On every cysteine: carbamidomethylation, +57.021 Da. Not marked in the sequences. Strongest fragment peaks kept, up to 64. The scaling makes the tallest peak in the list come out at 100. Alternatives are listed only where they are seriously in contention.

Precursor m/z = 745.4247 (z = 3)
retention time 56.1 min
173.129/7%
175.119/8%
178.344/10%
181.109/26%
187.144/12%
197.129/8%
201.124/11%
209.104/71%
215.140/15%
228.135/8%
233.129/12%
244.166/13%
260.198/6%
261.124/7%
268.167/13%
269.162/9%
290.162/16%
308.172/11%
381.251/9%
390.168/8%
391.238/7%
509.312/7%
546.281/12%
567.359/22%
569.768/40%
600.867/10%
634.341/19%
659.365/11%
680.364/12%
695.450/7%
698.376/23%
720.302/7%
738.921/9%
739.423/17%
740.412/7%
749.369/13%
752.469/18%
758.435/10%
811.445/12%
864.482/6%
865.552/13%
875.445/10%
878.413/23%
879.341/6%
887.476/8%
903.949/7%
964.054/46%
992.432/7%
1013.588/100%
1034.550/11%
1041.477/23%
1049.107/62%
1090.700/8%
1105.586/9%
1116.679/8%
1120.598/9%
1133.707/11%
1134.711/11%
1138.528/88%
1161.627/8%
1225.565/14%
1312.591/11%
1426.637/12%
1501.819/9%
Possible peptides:
* HAVGLVRPVSIAFEVIHSFR (high, 99%)
PTMs: none
Calculated mass: 2233.2484 Da
Precursor mass error: +1.7 ppm
Explained intensity: 45%
Bond coverage: 11 of 19
Residues whose order the peaks leave open: G4-R7, P8-I11, H17-F19
Assigned peaks:
- 1013.588: y18++
- 209.104: b2+
- 1049.107: y19++
- 964.054: y17++
- 181.109: a2+
- 739.423: parent-H2O+++
- 290.162: b3-H2O+
- 546.281: y4+
- 308.172: b3+
- 1034.550: y8+
- 659.365: y5+
- 201.124: internal SI
- 600.867: b12++
- 758.435: y6+
- 1501.819: y13+
- 738.921: b14++
- 1105.586: y9+
- 197.129: internal PV
- 175.119: y1+
- 887.476: y7+
- 228.135: internal AVG
- 173.129: internal SI-CO
Likely interfering peptide: LTESPGLINSSPYEDGWMIK/3 at m/z 746.37, with b2+ 215.140, y2+ 260.198, y3+ 391.238, y5+ 634.341, b7+ 698.376, y6+ 749.369, y7+ 878.413, y8+ 1041.477, y9+ 1138.528, y10+ 1225.565, y11+ 1312.591, y12+ 1426.637

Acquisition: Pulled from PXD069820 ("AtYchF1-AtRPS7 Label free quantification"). The sample originates from Arabidopsis thaliana. Sample details: material: whole seedlings; time: 11 days old. Digestion was done with trypsin. Setup: Orbitrap Fusion Lumos, HCD.